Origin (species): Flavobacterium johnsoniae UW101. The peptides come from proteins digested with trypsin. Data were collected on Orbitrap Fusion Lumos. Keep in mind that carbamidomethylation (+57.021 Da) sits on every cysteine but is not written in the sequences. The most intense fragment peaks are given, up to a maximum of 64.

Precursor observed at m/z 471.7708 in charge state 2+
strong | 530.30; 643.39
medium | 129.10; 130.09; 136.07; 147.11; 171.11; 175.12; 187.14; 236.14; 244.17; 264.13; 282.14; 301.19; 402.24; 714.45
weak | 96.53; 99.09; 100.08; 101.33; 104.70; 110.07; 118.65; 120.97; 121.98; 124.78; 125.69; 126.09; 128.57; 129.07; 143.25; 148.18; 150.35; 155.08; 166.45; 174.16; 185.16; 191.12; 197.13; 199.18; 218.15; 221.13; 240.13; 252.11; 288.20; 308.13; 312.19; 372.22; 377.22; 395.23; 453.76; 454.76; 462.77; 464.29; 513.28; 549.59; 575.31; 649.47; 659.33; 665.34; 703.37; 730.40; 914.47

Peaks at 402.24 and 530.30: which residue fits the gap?
Gap of 128.06 observed, consistent with residue mass 128.06 for glutamine (Q).

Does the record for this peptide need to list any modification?
The answer is yes: acetylation on the N-terminus.

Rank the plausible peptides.
1. [+42.0106]-EKLQNLR: 0.95

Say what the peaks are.
175.12 [y1] | 282.14 [b2-H2O] | 288.20 [y2] | 395.23 [b3-H2O] | 402.24 [y3] | 462.77 [p-H2O++] | 513.28 [y4-NH3] | 530.30 [y4] | 643.39 [y5]

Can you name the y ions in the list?
y1, y2, y3, y4 and y5.

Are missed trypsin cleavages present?
Missed cleavage count: 1; located after K2.

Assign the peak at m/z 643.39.
Peak at m/z 643.39, assigned y5: the last 5 residues (LQNLR), charge 1+.

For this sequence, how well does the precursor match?
Calculated m/z 471.7720 implies an error of -2.5 ppm.